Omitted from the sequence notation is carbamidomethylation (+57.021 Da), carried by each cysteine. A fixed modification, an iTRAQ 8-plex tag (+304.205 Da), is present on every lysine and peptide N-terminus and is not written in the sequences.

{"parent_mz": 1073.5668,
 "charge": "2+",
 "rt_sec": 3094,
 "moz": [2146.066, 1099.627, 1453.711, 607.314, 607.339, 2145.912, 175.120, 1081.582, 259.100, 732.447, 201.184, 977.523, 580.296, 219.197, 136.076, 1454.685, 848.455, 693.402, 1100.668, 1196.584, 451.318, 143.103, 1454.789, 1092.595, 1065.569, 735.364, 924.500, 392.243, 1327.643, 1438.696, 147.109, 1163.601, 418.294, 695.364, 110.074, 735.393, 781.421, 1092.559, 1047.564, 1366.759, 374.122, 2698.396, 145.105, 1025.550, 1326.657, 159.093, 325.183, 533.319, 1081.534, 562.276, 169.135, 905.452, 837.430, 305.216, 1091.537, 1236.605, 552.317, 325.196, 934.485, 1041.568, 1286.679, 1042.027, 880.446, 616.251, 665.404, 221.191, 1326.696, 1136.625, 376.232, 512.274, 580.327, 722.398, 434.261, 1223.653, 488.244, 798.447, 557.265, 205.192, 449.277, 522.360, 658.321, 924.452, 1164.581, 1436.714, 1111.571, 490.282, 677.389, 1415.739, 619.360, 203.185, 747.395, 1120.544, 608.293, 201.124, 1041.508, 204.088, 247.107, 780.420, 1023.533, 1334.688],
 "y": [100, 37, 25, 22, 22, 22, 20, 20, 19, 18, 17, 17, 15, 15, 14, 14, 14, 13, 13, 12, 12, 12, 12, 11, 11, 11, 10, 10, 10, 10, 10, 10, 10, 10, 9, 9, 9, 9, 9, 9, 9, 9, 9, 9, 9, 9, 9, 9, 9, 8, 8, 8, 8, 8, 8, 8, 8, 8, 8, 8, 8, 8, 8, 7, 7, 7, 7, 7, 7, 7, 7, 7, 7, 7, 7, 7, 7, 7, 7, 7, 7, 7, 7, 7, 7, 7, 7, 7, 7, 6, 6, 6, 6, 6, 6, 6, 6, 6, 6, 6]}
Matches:
  SGMISGLDFSDIMVTIR, very high, 99%
PTMs: only the fixed ones
Theoretical neutral mass: 2145.1117 Da
Bonds covered: 11 of 16
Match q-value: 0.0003
From protein: EF-hand domain-containing protein (SLC25A12, A0ABI7Z6T5)
Species: Felis catus
Neutral mass: 2145.119 Da
Fragment annotation:
mz,ion
175.120,y1+
392.243,b1+
552.317,a3+
580.296,b3+
619.360,y5+
693.402,b4+
732.447,y6+
780.420,b5+
837.430,b6+
934.485,y8+
1047.564,b8-H2O+
1065.569,b8+
1081.582,y9+
1196.584,y10+
1436.714,y13-NH3+
1453.711,y13+

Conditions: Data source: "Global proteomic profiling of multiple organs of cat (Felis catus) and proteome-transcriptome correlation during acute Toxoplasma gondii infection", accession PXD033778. The analysed material came from Felis catus. The sample: time: 7 days post-infection. The digestion used trypsin. MS/MS acquired on TripleTOF 5600.